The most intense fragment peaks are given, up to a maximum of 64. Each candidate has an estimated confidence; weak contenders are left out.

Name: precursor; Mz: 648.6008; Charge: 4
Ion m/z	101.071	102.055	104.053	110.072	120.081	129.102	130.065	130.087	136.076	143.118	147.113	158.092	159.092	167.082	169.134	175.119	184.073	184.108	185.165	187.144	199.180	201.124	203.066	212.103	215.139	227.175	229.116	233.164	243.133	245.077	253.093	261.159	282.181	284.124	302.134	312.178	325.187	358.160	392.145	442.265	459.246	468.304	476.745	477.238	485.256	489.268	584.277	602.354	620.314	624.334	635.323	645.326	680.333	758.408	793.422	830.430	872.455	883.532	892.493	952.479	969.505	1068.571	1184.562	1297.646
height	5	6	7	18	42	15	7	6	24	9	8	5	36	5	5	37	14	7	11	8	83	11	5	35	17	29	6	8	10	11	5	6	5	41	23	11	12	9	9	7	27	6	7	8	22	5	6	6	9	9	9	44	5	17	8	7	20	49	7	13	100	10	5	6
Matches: {"ILEDFIAHDKDILVPNIWFHR": "high, 99%"}
Chemical formula: C123H183N31O31; Bonds covered: 10 of 20; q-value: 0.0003; Organism: Neurospora crassa; Neutral mass: 2590.374 Da; Residues whose order the peaks leave open: E3-D11
Explained peaks: E immonium at 102.055, H immonium at 110.072, F immonium at 120.081, y1-NH3+ at 158.092, W immonium at 159.092, y1+ at 175.119, internal PN-CO at 184.108, a2+ at 199.180, internal DI-CO at 201.124, internal PN at 212.103, internal LE-CO at 215.139, b2+ at 227.175, internal DI at 229.116, internal FI-CO at 233.164, internal LE at 243.133, internal ED at 245.077, internal HD at 253.093, internal FI at 261.159, y2+ at 312.178, internal PNI at 325.187, internal LED at 358.160, internal EDF at 392.145, y3+ at 459.246, y7-NH3++ at 476.745, y7++ at 485.256, y4+ at 645.326, y5+ at 758.408, y6+ at 872.455, y7-NH3+ at 952.479, y7+ at 969.505, y8+ at 1068.571, b11+ at 1297.646

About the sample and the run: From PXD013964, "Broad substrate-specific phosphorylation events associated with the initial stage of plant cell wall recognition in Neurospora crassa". The sample was sourced from Neurospora crassa. Conditions of this sample: strain: FGSC 2489; genotype: wild type; medium: Vogel's salts, pre-grown on 2% sucrose; treatment: glucomannodextrins; dose: 2 mM; time: 2 minute. Enzyme used for proteolysis: trypsin. MS instrument: Q Exactive.